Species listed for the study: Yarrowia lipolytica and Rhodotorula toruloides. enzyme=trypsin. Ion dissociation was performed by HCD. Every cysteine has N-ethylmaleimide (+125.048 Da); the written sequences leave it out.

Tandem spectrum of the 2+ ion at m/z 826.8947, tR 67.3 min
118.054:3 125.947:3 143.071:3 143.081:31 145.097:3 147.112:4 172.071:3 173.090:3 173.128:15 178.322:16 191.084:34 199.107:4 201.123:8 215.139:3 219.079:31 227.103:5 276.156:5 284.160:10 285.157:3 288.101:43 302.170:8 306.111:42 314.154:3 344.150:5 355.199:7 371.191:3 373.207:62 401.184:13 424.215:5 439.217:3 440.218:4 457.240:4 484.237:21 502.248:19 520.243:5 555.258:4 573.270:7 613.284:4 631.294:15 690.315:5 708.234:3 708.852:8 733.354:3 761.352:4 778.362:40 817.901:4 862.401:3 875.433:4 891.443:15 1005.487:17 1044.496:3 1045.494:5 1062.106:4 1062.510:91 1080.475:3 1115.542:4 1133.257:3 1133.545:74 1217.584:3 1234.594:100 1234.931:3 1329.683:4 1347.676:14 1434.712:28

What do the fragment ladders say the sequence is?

The uncharged mass of the precursor at m/z 826.8947 (2+) is 1651.775 Da.

y series | from C-terminus | start H2O + H+ (19.018):
y1 147.112: +128.094 = K
y2 276.156: +129.044 = E
y3 373.207: +97.051 = P
y4 502.248: +129.041 = E
y5 631.294: +129.046 = E
y6 778.362: +147.068 = F
y7 891.443: +113.081 = L/I
y8 1005.487: +114.044 = N
y9 1062.510: +57.023 = G
y10 1133.545: +71.035 = A
y11 1234.594: +101.049 = T
y12 1347.676: +113.082 = L/I
y13 1434.712: +87.036 = S
How far from the last y ion to MH+? 218.07 = a mass that would fit A + M(+15.99), or M + S

b ladder as read from the N-terminus, with a proton (1.007) as the base:
b2 219.079: +218.072 = a mass that would fit A + M(+15.99), or M + S
b3 306.111: +87.032 = S
b5 520.243: +214.132 = a mass that would fit L/I + T
b? 875.433: +355.190 = a gap of unknown composition

Together the steps give [gap 218.072]SLTAGNLFEEPEK, with each open stretch written as its mass. L = Leu or Ile.

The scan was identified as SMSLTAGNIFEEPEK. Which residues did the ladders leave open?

- SM: calculated 218.073, observed 218.072
Total: 1651.776 Da calculated, 1651.775 Da from the precursor.

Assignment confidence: secure
Ion assignments:
mz,ion
1234.594,y11
1062.510,y9
1133.545,y10
373.207,y3
288.101,b3-H2O
306.111,b3
778.362,y6
191.084,a2
219.079,b2
1434.712,y13
484.237,y4-H2O
502.248,y4
1005.487,y8
631.294,y5
891.443,y7
173.128,internal SL-CO
1347.676,y12
401.184,b4-H2O
284.160,internal SLT-H2O
708.852,y13-H2O++
302.170,internal SLT
201.123,internal SL
355.199,y3-H2O
573.270,b6-H2O
520.243,b5
227.103,internal EP
276.156,y2
147.112,y1
199.107,internal EP-CO
875.433,b9
613.284,y5-H2O
1115.542,y10-H2O
1044.496,y9-H2O
173.090,internal TA
145.097,internal TA-CO
215.139,internal LT
285.157,internal GNI
172.071,internal GN